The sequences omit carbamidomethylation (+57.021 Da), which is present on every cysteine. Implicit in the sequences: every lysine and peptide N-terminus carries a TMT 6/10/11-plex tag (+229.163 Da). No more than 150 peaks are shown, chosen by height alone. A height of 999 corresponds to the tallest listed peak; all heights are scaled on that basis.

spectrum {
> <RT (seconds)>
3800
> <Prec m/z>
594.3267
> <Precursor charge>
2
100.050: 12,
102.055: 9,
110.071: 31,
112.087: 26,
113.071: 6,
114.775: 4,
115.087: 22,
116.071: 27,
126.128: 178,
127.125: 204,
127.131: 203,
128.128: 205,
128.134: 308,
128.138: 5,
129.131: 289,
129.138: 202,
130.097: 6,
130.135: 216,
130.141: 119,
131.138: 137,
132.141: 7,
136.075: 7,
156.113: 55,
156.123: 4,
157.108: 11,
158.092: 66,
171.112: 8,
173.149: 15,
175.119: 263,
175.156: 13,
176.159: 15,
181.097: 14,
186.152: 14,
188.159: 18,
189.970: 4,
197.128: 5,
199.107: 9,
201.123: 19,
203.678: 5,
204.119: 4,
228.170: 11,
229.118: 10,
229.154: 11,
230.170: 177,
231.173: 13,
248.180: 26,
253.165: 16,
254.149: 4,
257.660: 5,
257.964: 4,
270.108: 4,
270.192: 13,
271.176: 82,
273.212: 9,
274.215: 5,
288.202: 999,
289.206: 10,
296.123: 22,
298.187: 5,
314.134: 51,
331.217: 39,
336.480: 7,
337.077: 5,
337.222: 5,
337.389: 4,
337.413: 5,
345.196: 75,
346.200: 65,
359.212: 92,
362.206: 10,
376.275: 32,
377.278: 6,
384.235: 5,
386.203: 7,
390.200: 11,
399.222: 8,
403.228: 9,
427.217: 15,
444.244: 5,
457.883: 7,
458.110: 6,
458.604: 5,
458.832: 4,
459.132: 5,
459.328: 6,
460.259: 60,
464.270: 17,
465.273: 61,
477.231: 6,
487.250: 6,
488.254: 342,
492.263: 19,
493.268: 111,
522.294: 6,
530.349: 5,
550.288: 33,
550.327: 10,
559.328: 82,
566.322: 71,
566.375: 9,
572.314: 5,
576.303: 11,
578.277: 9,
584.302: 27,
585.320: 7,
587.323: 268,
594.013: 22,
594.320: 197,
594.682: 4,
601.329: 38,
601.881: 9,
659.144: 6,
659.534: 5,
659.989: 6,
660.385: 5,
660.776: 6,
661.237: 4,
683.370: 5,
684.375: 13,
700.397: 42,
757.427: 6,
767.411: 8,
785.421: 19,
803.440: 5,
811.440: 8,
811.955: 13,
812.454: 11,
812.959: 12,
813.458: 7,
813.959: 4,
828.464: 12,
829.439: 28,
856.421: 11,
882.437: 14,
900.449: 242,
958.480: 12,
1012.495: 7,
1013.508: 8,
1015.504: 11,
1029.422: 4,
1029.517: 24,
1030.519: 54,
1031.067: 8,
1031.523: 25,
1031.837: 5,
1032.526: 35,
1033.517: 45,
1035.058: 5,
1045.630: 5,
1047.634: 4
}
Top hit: EEVPTDLR
Conf.: firm
Runners-up: none
Molecular formula: C48[13C]4H87N12[15N]O18; Taxon: Mus musculus; Order not shown by the fragments: none
Matched peaks:
175.119,y1
288.202,y2
403.228,y3
601.329,y5
700.397,y6
829.439,y7
359.212,b1
488.254,b2
587.323,b3
684.375,b4
785.421,b5
900.449,b6
157.108,y1-H2O
158.092,y1-NH3
270.192,y2-H2O
271.176,y2-NH3
386.203,y3-NH3
487.250,y4-NH3
584.302,y5-NH3
683.370,y6-NH3
767.411,b5-H2O
882.437,b6-H2O
331.217,a1
460.259,a2
559.328,a3
757.427,a5
585.320,parent-H2O^2
171.112,internal-PT-CO
181.097,internal-PT-H2O
197.128,internal-VP
199.107,internal-PT
201.123,internal-EV-CO
229.118,internal-EV
296.123,internal-PTD-H2O
314.134,internal-PTD
427.217,internal-EVPT
102.055,imm. E
112.087,imm. R-NH3
230.170,whole tag
126.128,tag reporter
127.125,tag reporter
127.131,tag reporter
128.128,tag reporter
128.134,tag reporter
128.138,tag reporter
129.131,tag reporter
129.138,tag reporter
130.135,tag reporter
130.141,tag reporter
131.138,tag reporter
132.141,tag reporter isotope
231.173,whole tag isotope
289.206,y2 isotope

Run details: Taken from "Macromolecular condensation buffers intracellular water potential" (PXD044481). Sample from Mus musculus. Sample conditions: material: primary lung fibroblasts; tmt channels: control, hypoosmotic, hyperosmotic, low temperature, high temperature (duplicates) mixed in one run. Enzyme: trypsin. Run on Q Exactive, fragmented with HCD.